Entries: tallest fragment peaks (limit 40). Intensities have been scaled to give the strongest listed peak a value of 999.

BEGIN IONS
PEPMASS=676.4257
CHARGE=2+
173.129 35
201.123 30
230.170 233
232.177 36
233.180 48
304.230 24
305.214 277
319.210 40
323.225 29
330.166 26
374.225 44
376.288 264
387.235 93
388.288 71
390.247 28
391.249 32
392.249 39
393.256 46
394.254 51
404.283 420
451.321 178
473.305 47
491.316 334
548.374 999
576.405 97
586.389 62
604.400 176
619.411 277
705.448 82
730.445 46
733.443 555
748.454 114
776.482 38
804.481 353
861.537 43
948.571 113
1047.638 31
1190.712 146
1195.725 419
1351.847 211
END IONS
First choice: [+304.2071]-VSIEAPK[+304.2071] (prob. 99%)
Formula: C49[13C]14H108N10[15N]4O17
Backbone bonds with an ion: 6 of 6
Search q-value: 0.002
Protein's organism: Homo sapiens
Precursor neutral mass: 1350.837 Da
Order taken from the database: none
Fragment ions: 451.321 (y1), 548.374 (y2), 619.411 (y3), 748.454 (y4), 861.537 (y5), 948.571 (y6), 404.283 (b1), 491.316 (b2), 604.400 (b3), 733.443 (b4), 804.481 (b5), 730.445 (y4-H2O), 473.305 (b2-H2O), 586.389 (b3-H2O), 376.288 (a1), 576.405 (a3), 705.448 (a4), 776.482 (a5), 1351.847 (precursor), 173.129 (SI-CO internal), 201.123 (SI internal), 330.166 (SIE internal), 305.214 (intact tag)

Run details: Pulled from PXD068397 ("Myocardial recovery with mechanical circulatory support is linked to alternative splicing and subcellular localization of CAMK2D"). Organism of origin: Homo sapiens. For digestion, trypsin was used. Run on Q Exactive HF-X. The peak lists were processed by MaxQuant, which moves fragments of known charge to their 1+ m/z.